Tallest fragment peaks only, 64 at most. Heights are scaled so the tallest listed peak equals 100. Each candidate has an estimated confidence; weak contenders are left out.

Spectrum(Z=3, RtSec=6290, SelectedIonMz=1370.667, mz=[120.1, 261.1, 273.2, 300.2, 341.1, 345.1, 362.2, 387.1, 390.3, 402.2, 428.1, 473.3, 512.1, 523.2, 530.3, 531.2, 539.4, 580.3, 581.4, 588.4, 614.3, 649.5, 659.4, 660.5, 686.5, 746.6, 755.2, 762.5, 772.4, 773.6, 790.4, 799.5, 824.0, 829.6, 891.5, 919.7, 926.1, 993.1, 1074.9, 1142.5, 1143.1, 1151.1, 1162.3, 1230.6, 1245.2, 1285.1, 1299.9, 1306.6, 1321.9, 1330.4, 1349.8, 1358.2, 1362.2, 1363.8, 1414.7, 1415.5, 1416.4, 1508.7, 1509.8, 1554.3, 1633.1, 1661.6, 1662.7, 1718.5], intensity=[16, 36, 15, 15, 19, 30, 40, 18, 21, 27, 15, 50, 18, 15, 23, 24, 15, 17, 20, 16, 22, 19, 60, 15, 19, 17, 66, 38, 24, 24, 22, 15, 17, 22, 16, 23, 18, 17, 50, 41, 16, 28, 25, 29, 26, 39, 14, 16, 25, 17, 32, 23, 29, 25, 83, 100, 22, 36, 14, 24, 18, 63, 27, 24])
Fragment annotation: 261.1 (y2 +NK); 530.3 (y5 +PGD); 686.5 (y6 +R); 799.5 (y7 +L); 1508.7 (y14); 919.7 (y18^2); 993.1 (y19^2 +F); 1074.9 (y20^2 +Y); 1414.7 (y26^2); 1321.9 (y38^3); 390.3 (b5); 790.4 (b8 +TWL); 473.3 (b6-18); 659.4 (b7-18); 772.4 (b8-18); 362.2 (a5); 120.1 (immonium F); 660.5 (b7-18 13C)
What it could be:
1) FGGGATWLGGTYDPELNLIYFGTGNPGPWNSALRPGDNK (highly likely, 90%)
Modifications: none | Explained intensity: 33% | Bonds covered: 12 of 38 | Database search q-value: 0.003 | Measured neutral mass: 4108.979 Da | Stretches of unproven order: G2-A5, T6-L8, G9-D13, P14-I19, G22-N25, P26-A32, P35-D37, N38-K39

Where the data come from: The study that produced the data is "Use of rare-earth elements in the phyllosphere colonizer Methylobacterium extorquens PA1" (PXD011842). Sample species: Methylorubrum extorquens PA1. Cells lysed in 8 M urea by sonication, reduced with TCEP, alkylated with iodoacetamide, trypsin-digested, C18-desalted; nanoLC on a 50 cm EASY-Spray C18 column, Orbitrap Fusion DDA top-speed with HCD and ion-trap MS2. Sample conditions: strain: PA1; material: bacterial cells; setting: in planta (Arabidopsis thaliana phyllosphere). The sample was digested using trypsin. Acquisition: HCD on Orbitrap Fusion. Fragment masses are of low resolution, good to about 0.5 m/z.